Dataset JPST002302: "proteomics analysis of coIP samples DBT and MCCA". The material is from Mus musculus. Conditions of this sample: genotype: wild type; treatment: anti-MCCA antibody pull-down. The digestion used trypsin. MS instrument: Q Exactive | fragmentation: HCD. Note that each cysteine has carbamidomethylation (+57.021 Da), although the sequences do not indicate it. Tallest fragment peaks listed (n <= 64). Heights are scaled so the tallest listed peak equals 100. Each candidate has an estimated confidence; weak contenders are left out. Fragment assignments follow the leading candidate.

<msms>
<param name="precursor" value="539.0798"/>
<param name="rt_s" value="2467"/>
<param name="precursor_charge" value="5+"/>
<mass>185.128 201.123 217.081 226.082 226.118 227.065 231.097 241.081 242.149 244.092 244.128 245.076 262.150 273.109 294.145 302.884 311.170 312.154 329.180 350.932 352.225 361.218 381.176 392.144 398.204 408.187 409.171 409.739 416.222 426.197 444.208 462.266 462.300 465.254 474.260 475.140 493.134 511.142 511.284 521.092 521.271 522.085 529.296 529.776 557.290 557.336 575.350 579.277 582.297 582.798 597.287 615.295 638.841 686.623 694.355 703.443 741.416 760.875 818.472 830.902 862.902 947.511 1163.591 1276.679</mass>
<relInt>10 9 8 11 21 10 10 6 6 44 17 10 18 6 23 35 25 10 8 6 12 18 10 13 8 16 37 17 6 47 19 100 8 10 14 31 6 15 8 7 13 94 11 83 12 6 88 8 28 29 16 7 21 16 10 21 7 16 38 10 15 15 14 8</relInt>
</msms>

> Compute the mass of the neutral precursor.
Subtract 1.00728 from the m/z and multiply the result by 5: 2690.363 Da.

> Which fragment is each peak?
262.150 (y2 +SR) | 361.218 (y3 +V) | 462.266 (y4 +T) | 575.350 (y5 +L) | 703.443 (y6 +K) | 352.225 (y6++) | 818.472 (y7 +D) | 409.739 (y7++) | 947.511 (y8 +E) | 474.260 (y8++) | 1163.591 (y10 +SE) | 582.297 (y10++) | 1276.679 (y11 +L) | 638.841 (y11++) | 760.875 (y13++ +DE) | 862.902 (y15++ +GM[Oxidation]) | 201.123 (b2 +SL) | 329.180 (b3 +Q) | 444.208 (b4 +D) | 557.290 (b5 +I) | 741.416 (b7 +IA) | 557.336 (y5-H2O) | 465.254 (y8-H2O++) | 529.776 (y9-H2O++) | 694.355 (y12-H2O++) | 830.902 (y15-CH4SO++) | 311.170 (b3-H2O) | 312.154 (b3-NH3) | 426.197 (b4-H2O) | 529.296 (a5) | 185.128 (internal IA) | 217.081 (internal SE) | 227.065 (internal DE-H2O) | 242.149 (internal LQ) | 244.092 (internal QD) | 244.128 (internal DK) | 245.076 (internal DE) | 582.798 (y10++ isotope)

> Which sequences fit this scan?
{"SLQDIIAILGM[Oxidation]DELSEEDKLTVSR": "99%"}

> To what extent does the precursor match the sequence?
Theory gives m/z 539.0810; the error is then -2.2 ppm.

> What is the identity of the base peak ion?
The ion at m/z 462.266 is y4, corresponding to the last 4 residues (TVSR), charge 1+.

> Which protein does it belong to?
ATP synthase F(1) complex catalytic subunit beta, mitochondrial (Atp5f1b, P56480), residues 433 to 456.

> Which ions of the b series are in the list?
b2, b3, b4, b5 and b7.